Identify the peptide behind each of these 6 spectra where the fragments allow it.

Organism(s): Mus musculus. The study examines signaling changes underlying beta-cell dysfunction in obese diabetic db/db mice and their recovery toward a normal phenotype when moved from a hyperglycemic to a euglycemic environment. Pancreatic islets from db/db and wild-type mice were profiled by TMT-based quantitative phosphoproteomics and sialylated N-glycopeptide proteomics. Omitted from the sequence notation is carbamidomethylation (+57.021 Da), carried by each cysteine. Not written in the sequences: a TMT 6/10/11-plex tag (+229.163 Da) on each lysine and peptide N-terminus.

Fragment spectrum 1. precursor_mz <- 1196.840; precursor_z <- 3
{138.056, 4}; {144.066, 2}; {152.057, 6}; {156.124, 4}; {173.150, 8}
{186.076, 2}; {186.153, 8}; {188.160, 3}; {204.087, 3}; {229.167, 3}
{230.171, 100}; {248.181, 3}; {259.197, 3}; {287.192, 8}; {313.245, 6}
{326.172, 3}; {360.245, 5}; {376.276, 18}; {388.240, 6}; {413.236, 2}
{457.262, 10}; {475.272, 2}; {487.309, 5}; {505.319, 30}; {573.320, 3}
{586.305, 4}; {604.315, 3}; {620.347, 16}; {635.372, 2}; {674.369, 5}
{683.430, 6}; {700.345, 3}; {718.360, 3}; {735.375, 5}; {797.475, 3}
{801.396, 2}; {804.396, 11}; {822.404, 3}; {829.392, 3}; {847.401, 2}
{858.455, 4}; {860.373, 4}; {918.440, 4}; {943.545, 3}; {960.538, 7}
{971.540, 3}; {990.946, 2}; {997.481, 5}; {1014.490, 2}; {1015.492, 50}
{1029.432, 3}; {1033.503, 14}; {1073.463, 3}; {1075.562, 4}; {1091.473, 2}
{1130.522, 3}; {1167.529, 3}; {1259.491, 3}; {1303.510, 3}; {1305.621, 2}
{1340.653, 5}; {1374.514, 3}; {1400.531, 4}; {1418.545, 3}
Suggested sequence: GTSENEEDDDDY[Phospho]NKPLDPNS[Phospho]DDEK - strong; alternatively GTS[Phospho]ENEEDDDDYNKPLDPNS[Phospho]DDEK - very weak
The site of the modification is ambiguous.
Matched intensity: 70%; Observed mass: 3587.498 Da
Peak identities under the best match: 230.171 is intact tag, 1015.492 is y7-H3PO4, 505.319 is y2, 376.276 is y1, 620.347 is y3, 804.396 is y5-H3PO4, 457.262 is b3-H2O, 287.192 is b1, 683.430 is int KPLD, 388.240 is b2, 360.245 is a2, 487.309 is y2-H2O, 1340.653 is y10-H3PO4, 735.375 is y4, 918.440 is y6-H3PO4, 586.305 is b4-H2O, 1073.463 is b8-H2O, 718.360 is b5, 259.197 is a1, 604.315 is b4, 1418.545 is b11-H2O, 1303.510 is b10-H2O, 326.172 is int PLD, 700.345 is b5-H2O, 1130.522 is y8-H3PO4, 829.392 is b6-H2O, 847.401 is b6, 1091.473 is b8, 475.272 is b3

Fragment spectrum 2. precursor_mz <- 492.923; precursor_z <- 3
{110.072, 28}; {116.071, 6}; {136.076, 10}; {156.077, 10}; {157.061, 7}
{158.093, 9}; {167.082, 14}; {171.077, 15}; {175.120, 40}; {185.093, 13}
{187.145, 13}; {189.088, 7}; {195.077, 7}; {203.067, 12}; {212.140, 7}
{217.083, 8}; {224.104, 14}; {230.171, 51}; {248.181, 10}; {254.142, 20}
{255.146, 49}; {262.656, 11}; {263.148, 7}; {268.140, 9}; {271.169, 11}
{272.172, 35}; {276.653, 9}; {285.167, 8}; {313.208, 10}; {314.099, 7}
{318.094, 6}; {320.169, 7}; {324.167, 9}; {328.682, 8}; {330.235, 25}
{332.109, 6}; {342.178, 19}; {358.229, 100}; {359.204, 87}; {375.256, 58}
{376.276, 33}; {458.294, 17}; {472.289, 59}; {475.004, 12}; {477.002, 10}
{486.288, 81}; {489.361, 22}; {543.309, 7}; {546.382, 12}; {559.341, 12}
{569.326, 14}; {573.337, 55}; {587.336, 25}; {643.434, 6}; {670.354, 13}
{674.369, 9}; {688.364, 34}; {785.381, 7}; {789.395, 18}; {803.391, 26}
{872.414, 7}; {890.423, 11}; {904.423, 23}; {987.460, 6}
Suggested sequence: ELTDTMT[Phospho]K - weak; alternatively ELTDT[Phospho]MTK - very weak
The site of the modification is ambiguous.
Observed mass: 1475.747 Da
Peak identities under the best match: 359.204 is b1, 472.289 is b2, 573.337 is b3, 230.171 is intact tag, 688.364 is b4, 376.276 is y1, 904.423 is y5, 789.395 is b5, 670.354 is b4-H2O, 987.460 is y6-H2O

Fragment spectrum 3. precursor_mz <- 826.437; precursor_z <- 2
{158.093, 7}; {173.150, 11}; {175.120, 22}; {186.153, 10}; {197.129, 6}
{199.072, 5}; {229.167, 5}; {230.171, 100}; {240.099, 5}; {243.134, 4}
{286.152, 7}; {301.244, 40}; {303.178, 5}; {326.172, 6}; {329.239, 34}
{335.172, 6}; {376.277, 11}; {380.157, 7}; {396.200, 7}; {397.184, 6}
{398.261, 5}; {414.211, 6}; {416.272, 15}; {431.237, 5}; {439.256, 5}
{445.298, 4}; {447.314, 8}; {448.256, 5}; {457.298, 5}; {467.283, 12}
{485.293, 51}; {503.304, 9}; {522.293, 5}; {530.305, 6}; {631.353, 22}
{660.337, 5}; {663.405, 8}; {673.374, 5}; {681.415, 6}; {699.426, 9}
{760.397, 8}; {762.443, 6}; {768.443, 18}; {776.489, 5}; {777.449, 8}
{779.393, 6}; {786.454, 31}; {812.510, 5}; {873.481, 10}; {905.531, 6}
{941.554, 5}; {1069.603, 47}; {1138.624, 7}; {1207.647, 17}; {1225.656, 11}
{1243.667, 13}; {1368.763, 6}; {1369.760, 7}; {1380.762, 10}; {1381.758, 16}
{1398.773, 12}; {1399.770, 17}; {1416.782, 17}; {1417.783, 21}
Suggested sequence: VSS[Phospho]PVLETVQQR - very strong
Matched intensity: 55%; Observed mass: 1650.859 Da
Peak identities: 230.171 is intact tag, 485.293 is b3-H3PO4, 1069.603 is y9, 301.244 is a1, 329.239 is b1, 631.353 is y5, 175.120 is y1, 416.272 is b2, 1225.656 is y11-H3PO4, 873.481 is y7, 760.397 is y6, 777.449 is parent-H3PO4++, 158.093 is y1-NH3, 286.152 is y2-NH3, 1138.624 is y10-H3PO4, 414.211 is y3-NH3, 681.415 is b5-H3PO4, 779.393 is b5, 530.305 is y4, 197.129 is int PV, 303.178 is y2, 431.237 is y3, 398.261 is b2-H2O, 439.256 is int PVLE, 243.134 is int LE

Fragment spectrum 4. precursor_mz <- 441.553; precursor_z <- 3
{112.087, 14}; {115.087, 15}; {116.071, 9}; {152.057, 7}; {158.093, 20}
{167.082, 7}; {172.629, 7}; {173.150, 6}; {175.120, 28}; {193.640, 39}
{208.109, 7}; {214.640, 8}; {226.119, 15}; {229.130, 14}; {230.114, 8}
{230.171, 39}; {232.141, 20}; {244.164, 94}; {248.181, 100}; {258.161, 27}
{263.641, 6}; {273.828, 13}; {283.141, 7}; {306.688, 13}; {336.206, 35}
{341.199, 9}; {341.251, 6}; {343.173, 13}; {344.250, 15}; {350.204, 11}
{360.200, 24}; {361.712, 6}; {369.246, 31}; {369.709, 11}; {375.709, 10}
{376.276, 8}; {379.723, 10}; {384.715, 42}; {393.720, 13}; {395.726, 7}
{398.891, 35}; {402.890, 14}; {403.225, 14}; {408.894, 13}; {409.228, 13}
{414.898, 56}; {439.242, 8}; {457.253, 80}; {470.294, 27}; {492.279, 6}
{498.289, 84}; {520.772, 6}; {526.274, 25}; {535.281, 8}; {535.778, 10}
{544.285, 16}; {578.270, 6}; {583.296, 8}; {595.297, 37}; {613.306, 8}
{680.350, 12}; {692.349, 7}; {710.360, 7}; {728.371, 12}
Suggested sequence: REPSS[Phospho]PQGR - strong; alternatively REPS[Phospho]SPQGR - very weak
The site of the modification is ambiguous.
Matched intensity: 44%; Observed mass: 1321.637 Da
Peak identities under the best match: 498.289 is b2-NH3, 457.253 is y4, 384.715 is b5-H3PO4++, 193.640 is b1++, 230.171 is intact tag, 175.120 is y1, 258.161 is b2++, 526.274 is y5-H3PO4, 360.200 is y3, 232.141 is y2, 158.093 is y1-NH3, 112.087 is R-NH3 immonium, 229.130 is y4++, 343.173 is y3-NH3, 306.688 is b3++, 409.228 is parent-H3PO4+++ isotope, 408.894 is parent-H3PO4+++, 350.204 is b4++, 341.199 is b4-H2O++, 613.306 is y6-H3PO4, 439.242 is y4-H2O, 710.360 is y7-H3PO4, 283.141 is int PQG, 263.641 is y5-H3PO4++

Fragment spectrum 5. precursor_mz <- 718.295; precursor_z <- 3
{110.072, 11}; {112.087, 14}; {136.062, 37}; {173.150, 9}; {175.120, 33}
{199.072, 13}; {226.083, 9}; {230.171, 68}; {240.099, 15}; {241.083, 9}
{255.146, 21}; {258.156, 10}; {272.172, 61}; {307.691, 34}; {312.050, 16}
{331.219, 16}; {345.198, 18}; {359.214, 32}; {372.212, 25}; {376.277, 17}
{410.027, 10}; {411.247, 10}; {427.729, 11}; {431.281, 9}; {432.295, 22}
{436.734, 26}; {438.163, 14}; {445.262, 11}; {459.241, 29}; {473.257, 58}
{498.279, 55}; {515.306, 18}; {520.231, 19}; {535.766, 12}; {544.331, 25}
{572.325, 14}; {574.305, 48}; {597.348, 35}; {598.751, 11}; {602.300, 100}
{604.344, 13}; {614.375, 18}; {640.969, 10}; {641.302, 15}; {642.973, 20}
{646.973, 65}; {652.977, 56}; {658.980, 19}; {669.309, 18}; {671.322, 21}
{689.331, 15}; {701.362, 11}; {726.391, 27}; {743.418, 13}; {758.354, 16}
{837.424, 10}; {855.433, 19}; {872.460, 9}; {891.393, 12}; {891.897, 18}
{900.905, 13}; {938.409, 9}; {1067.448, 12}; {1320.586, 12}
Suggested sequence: ENESS[Phospho]ES[Phospho]EEEVSRPR - strong; alternatively ENES[Phospho]SES[Phospho]EEEVSRPR - very weak
The site of the modification is ambiguous.
Matched intensity: 57%; Observed mass: 2151.863 Da
Peak identities under the best match: 602.300 is b3, 230.171 is intact tag, 272.172 is y2, 473.257 is b2, 498.279 is y4-NH3, 574.305 is a3, 597.348 is y5-NH3, 307.691 is y5++, 175.120 is y1, 359.214 is b1, 726.391 is y6-NH3, 436.734 is y7++, 372.212 is y6++, 255.146 is y2-NH3, 671.322 is b4-H2O, 855.433 is y7-NH3, 515.306 is y4, 614.375 is y5, 758.354 is b5-H3PO4, 331.219 is a1, 689.331 is b4, 112.087 is R-NH3 immonium, 743.418 is y6, 535.766 is y9-H3PO4++, 445.262 is a2, 427.729 is y7-H2O++, 411.247 is y3-NH3, 258.156 is y4++, 872.460 is y7

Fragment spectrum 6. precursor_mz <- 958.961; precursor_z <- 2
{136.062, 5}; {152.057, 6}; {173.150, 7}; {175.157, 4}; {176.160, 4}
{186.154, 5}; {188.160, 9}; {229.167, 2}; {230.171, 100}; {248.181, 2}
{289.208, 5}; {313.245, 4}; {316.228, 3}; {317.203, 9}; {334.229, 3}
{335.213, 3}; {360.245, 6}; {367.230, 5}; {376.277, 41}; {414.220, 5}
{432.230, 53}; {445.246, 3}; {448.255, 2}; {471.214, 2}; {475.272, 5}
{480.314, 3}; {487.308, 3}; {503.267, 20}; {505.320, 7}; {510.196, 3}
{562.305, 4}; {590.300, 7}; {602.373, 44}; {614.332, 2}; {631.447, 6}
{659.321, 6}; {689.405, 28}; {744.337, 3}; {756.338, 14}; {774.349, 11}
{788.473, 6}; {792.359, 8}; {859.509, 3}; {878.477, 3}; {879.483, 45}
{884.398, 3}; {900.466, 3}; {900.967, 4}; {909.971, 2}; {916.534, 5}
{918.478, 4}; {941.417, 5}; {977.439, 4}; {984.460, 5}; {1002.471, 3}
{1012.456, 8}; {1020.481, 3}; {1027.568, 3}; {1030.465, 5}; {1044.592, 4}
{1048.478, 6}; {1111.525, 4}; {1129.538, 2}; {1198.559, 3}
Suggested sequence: SDASS[Phospho]DQGAVSPEK picked at isotope +1 - strong
Matched intensity: 64%; Observed mass: 1915.907 Da (M+1 peak)
Peak identities: 230.171 is intact tag, 432.230 is b2, 602.373 is y3, 376.277 is y1, 689.405 is y4, 503.267 is b3, 774.349 is b6-H3PO4, 317.203 is b1, 505.320 is y2, 590.300 is b4, 659.321 is b5-H3PO4, 788.473 is y5, 1030.465 is b9-H3PO4, 289.208 is a1, 475.272 is a3, 414.220 is b2-H2O, 916.534 is y7, 562.305 is a4, 1044.592 is y8, 859.509 is y6, 1027.568 is y8-NH3, 487.308 is y2-H2O, 1129.538 is b10-H3PO4